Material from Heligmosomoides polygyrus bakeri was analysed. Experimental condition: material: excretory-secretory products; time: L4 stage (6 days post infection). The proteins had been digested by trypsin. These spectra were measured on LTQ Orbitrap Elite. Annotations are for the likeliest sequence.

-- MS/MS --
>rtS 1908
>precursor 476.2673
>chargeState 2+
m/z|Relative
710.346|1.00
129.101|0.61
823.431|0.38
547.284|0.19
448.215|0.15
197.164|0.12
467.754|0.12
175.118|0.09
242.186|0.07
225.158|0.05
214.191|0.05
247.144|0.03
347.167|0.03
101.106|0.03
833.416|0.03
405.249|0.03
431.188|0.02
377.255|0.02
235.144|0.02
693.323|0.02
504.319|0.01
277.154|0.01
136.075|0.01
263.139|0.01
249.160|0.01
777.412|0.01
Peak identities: a1 at 101.106, Imm-Y at 136.075, y1 at 175.118, a2 at 214.191, b2-NH3 at 225.158, int(YV-CO) at 235.144, b2 at 242.186, int(IY-CO) at 249.160, int(YV) at 263.139, int(IY) at 277.154, y3 at 347.167, a3 at 377.255, b3 at 405.249, y4-NH3 at 431.188, y4 at 448.215, prec-NH3(2+) at 467.754, b4 at 504.319, y5 at 547.284, y6-NH3 at 693.323, y6 at 710.346, b7 at 777.412, y7 at 823.431
Ranked matches:
#1 KIYVTGDR (confident, 99%)
Chemical formula: C42H70N12O13
Monoisotopic mass: 950.5185 Da
Precursor mass error: +1.6 ppm
Intensity explained: 75%
Bond coverage: 6 of 7
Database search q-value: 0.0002
Taxon: Heligmosomoides polygyrus
Measured neutral mass: 950.520 Da
Order not shown by the fragments: G6-D7